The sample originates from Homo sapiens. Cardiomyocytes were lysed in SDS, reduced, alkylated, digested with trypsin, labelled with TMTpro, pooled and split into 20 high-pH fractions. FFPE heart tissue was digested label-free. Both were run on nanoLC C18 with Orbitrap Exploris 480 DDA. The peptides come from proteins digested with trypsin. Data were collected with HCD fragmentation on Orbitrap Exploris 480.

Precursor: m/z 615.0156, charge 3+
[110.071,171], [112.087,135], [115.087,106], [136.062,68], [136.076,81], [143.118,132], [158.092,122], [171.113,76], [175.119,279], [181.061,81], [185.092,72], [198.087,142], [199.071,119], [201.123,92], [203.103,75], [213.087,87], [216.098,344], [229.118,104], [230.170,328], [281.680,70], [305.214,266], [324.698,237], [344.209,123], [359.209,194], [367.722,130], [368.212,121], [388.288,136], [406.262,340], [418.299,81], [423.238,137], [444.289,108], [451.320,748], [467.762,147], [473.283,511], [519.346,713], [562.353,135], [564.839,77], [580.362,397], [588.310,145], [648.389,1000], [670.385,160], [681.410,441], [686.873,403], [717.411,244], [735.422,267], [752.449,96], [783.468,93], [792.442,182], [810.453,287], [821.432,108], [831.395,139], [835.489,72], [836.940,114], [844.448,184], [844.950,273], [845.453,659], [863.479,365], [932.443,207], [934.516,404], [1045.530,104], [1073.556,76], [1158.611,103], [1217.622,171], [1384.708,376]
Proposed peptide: [TMTpro]-TLESQAVETEK[TMTpro]
Match confidence: high, 99%
Not ruled out: none found
Monoisotopic mass: 1842.0232 Da
Precursor error: +1.0 ppm
Matched intensity: 49%
Bonds covered: 10 of 10
From protein: Notchless protein homolog 1 (NLE1, Q9NVX2)
Protein positions: 76-86
Taxon: Homo sapiens
Identified fragments: int(AV-CO) at 143.118; int(AV) at 171.113; int(SQ-H2O) at 198.087; int(VE-CO) at 201.123; int(SQ) at 216.098; int(VE) at 229.118; y2-H2O++ at 281.680; tag ion at 305.214; b1+ at 406.262; y1+ at 451.320; b2+ at 519.346; y2-H2O+ at 562.353; y2+ at 580.362; b3+ at 648.389; y3+ at 681.410; b4-H2O+ at 717.411; b4+ at 735.422; y4-H2O+ at 792.442; y4+ at 810.453; a5+ at 835.489; b5+ at 863.479; b6+ at 934.516